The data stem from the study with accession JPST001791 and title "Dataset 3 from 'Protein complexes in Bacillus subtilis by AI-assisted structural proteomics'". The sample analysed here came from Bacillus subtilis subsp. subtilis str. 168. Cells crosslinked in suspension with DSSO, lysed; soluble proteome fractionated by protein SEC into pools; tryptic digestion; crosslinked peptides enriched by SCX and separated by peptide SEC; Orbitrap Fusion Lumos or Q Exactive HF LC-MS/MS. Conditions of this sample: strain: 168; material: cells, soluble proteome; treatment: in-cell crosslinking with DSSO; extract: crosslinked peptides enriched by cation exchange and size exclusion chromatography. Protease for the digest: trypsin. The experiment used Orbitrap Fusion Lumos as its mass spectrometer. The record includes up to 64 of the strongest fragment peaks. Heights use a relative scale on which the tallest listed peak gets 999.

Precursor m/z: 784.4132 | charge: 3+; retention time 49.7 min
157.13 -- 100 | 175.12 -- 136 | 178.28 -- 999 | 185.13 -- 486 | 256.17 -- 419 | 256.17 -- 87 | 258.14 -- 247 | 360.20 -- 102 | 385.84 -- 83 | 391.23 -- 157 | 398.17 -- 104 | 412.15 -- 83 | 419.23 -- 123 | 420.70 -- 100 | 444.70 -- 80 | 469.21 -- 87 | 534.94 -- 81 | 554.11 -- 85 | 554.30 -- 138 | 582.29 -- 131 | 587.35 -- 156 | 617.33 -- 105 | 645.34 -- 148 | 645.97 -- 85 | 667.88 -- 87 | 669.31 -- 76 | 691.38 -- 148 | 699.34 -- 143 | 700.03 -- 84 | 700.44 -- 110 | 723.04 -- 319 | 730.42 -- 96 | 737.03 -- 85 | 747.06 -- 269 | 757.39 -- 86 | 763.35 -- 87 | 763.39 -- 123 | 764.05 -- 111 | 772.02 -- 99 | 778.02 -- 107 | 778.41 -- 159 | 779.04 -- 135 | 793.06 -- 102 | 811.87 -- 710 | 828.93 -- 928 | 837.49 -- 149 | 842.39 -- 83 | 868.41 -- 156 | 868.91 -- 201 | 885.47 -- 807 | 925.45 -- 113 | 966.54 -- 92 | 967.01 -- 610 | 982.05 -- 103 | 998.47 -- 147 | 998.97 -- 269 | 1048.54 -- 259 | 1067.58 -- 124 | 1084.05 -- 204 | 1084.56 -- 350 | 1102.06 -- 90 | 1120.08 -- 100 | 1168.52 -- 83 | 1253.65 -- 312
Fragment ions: y1 +R at 175.12, y5 at 587.35, y6 +L at 700.44, y7 +H at 837.49, y8 +E at 966.54, y9 +T at 1067.58, y11 +GE at 1253.65, y12++ +K at 691.38, y15++ +SST at 828.93, y16++ +I at 885.47, y17++ +Y at 967.01, y18++ +Y at 1048.54, y19++ +A at 1084.05, y19+++ at 723.04, b2 +LA at 185.13, b3 +A at 256.17, b4 +Y at 419.23, b5 +Y at 582.29, a2 at 157.13, a4 at 391.23, a5 at 554.30, precursor-H2O+++ at 778.41, internal AYY at 398.17, internal AAYY at 469.21, y19++ isotope at 1084.56
Putative IDs:
1. LAAYYISSTKGETEHLEAVIR - 99%
Modified residues: none
Calculated mass: 2350.2169 Da
Matched intensity: 52%
Bonds covered: 13 of 20
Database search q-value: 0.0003
Taxon: Bacillus subtilis
Precursor neutral mass: 2350.218 Da